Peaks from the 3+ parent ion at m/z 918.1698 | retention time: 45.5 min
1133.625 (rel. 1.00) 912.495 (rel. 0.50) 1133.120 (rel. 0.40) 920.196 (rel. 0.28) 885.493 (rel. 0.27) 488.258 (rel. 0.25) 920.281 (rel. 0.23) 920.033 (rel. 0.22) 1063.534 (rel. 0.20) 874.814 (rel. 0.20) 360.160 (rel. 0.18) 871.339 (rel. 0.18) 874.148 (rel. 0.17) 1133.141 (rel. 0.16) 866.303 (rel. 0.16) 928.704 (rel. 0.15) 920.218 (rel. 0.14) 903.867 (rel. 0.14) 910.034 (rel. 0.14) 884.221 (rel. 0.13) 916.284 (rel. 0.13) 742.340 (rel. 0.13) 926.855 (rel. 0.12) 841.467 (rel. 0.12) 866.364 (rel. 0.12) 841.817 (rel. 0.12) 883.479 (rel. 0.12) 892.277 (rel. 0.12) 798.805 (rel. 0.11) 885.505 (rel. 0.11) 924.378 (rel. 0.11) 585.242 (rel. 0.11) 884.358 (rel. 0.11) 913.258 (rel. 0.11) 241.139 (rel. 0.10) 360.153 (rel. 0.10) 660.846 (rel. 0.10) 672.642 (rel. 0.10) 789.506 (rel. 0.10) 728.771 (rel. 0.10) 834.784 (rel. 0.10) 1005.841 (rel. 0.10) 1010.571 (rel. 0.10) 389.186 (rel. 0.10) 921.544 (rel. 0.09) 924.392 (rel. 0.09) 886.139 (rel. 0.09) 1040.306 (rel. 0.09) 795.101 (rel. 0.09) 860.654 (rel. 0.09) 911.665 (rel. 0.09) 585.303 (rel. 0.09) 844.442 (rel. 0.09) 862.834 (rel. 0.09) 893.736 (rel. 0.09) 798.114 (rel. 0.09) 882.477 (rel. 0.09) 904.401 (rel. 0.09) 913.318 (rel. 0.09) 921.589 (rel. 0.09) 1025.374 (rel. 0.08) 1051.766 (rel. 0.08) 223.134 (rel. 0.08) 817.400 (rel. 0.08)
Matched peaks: b3 at 360.16, internal-MEK at 389.19, b4 at 488.26, b5 at 585.30, y21^3 at 841.47, b8 at 882.48, parent-NH3^3 at 912.50, b16^2 at 920.03, y19^2 at 1133.12, b11-H2O at 1133.63
Best match: VMEKPSPLLVGREFVRQYYTLLN
Confidence: uncertain

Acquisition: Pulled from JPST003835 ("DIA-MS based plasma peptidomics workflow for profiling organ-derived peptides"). Sample from Mus musculus. Sample conditions: material: liver; extract: endogenous peptide extract. The workflow contained no protease digestion step. Which instrument? timsTOF HT.